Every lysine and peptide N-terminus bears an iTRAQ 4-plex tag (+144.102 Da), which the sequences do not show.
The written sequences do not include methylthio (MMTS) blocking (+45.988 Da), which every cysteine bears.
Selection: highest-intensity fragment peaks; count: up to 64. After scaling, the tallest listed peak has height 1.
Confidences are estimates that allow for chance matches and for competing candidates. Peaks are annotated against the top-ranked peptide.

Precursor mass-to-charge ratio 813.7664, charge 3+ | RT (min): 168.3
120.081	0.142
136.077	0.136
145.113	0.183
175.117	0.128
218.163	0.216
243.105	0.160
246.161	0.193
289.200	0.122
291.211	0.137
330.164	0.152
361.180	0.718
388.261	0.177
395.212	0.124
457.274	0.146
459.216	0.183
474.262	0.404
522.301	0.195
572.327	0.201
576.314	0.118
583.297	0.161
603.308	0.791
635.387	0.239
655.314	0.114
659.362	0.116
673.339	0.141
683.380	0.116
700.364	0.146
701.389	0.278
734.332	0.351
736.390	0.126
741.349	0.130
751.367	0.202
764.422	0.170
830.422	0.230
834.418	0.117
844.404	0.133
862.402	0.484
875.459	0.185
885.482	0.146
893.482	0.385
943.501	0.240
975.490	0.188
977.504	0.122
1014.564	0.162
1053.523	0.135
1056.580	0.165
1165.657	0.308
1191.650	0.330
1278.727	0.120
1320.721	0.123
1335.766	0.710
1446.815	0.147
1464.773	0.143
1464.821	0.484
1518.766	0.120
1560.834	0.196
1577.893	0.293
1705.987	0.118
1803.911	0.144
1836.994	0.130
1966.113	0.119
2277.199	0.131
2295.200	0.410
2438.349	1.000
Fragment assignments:
- b4, 603.308
- b2, 361.180
- y10, 1335.766
- b6, 862.402
- y11, 1464.821
- b3, 474.262
- y7, 893.482
- y8, 1165.657
- y12, 1577.893
- y5, 635.387
- a1, 218.163
- y4, 522.301
- b1, 246.161
- b7, 975.490
- y7-H2O, 875.459
- y6, 764.422
- y11-H2O, 1446.815
- imm. Y, 136.077
- b6-H2O, 844.404
- y14, 1836.994
- y1, 175.117
- y13, 1705.987
Call: TDLEMQIEGLKEELAYLR
Confidence: 0.99
Not ruled out: none
Elemental formula: C102[13C]6H179N25[15N]2O34S | Precursor mass error: -8.1 ppm | Explained intensity: 46% | Taxon: Homo sapiens | Stretches of unproven order: G9-L10, A15-L17

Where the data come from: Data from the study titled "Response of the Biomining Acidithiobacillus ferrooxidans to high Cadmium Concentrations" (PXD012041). Organism of origin: Acidithiobacillus ferrooxidans ATCC 53993. Sample details: strain: ATCC 53993; material: cells; itraq mix: control (114), adapted to 100 mM CdSO4 (115), 60 min shock in 75 mM CdSO4 (116). Digestion was done with trypsin. Data were collected on TripleTOF 5600.